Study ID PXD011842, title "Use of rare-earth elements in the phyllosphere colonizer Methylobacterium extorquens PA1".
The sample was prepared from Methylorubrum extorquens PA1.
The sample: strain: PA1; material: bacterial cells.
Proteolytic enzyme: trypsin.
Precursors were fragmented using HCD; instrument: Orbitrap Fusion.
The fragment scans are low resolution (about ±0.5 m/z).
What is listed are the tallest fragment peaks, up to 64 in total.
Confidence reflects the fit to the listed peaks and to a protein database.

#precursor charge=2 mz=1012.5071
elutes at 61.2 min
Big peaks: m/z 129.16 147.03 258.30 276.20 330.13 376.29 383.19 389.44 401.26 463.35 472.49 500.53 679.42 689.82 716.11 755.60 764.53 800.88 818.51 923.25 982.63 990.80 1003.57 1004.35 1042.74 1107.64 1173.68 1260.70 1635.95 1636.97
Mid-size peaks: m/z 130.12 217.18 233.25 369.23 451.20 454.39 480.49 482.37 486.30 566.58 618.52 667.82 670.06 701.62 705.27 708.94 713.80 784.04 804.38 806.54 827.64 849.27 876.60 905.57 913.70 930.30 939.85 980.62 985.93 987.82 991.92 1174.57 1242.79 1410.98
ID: TLAGDRVTVEMSPYDLEK
Certainty: confident, 99%
Mods: none
Molecular formula: C87H142N22O31S
Theoretical neutral mass: 2022.9932 Da
Explained intensity: 36%
Backbone bonds with an ion: 11 of 17
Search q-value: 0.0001
Species: Methylorubrum extorquens
Neutral mass: 2023.000 Da
Labelled peaks: 129.16 y1-H2O, 147.03 y1, 258.30 a3, 276.20 y2, 389.44 y3, 486.30 y4-H2O, 679.42 b13 2+, 764.53 y6, 784.04 y13 2+, 818.51 b15 2+, 905.57 y16 2+, 913.70 b9, 982.63 y8, 1003.57 prec-H2O 2+, 1042.74 b10, 1173.68 b11, 1174.57 b11 M+1, 1242.79 b12-H2O, 1260.70 b12, 1410.98 y12, 1635.95 b15, 1636.97 b15 M+1